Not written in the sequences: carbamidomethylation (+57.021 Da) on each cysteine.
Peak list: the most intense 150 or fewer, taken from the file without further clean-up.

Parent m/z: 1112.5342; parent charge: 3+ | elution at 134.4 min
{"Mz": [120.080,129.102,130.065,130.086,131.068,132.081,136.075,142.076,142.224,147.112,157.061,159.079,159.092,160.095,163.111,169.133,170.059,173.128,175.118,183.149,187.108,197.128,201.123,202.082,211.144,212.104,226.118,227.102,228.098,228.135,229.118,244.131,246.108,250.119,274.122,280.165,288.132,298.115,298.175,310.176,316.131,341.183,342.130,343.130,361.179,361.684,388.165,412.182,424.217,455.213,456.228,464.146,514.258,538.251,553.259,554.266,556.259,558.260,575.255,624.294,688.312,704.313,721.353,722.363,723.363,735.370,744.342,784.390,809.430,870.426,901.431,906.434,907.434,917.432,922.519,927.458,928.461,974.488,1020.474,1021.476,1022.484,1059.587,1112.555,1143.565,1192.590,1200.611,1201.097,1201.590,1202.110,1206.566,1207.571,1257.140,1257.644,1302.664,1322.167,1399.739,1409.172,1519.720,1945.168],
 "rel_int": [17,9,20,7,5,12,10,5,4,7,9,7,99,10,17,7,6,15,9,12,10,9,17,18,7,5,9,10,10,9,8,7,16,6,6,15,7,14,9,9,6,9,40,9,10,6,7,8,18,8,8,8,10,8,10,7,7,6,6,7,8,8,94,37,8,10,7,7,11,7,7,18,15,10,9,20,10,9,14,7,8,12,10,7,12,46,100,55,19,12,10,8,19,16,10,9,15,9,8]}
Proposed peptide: no reliable match
Observed mass: 3334.581 Da

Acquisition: Species: Homo sapiens. Protease for the digest: trypsin. The measurements used Orbitrap Fusion as the mass spectrometer and HCD for fragmentation.